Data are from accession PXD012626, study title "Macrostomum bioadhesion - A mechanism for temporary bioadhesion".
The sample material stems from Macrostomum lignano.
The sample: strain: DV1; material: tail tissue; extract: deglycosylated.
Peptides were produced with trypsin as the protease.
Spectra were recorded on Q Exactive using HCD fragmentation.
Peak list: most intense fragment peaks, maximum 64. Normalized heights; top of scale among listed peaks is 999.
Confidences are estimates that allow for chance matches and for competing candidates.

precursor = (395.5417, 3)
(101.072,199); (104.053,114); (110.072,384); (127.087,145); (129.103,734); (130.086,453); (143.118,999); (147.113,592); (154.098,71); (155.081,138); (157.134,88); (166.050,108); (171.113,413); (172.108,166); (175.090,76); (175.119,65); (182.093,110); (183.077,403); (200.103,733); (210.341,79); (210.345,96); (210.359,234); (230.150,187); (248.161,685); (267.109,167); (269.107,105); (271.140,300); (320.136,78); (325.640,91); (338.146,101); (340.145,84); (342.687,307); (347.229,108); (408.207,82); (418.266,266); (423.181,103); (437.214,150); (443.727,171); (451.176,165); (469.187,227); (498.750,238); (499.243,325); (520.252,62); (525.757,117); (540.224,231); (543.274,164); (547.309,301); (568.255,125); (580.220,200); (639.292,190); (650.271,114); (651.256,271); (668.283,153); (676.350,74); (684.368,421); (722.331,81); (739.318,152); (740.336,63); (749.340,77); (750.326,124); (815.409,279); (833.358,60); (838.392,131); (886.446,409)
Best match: VAQAMHEAVTK
Probability: 99%
Calculated monoisotopic mass: 1183.6019 Da; Mass error: +1.1 ppm; Intensity explained: 73%; Backbone bonds with an ion: 10 of 10; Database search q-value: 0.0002; Measured neutral mass: 1183.603 Da
Ions assigned:
101.07  immonium Q
104.05  immonium M
110.07  immonium H
129.10  y1-H2O
130.09  y1-NH3
143.12  a2
147.11  y1
171.11  b2
172.11  int. AQ-CO
200.10  int. AQ
230.15  y2-H2O
248.16  y2
267.11  int. HE
269.11  int. MH
271.14  int. AQA
320.14  int. HEA-H2O
338.15  int. HEA
340.15  int. AMH
342.69  y6^2+
347.23  y3
408.21  y7^2+
418.27  y4
437.21  int. HEAV
443.73  y8^2+
469.19  int. AMHE
498.75  y9-H2O^2+
499.24  y9-NH3^2+
543.27  y10^2+
547.31  y5
684.37  y6
749.34  b7-H2O
750.33  b7-NH3
815.41  y7
838.39  b8
886.45  y8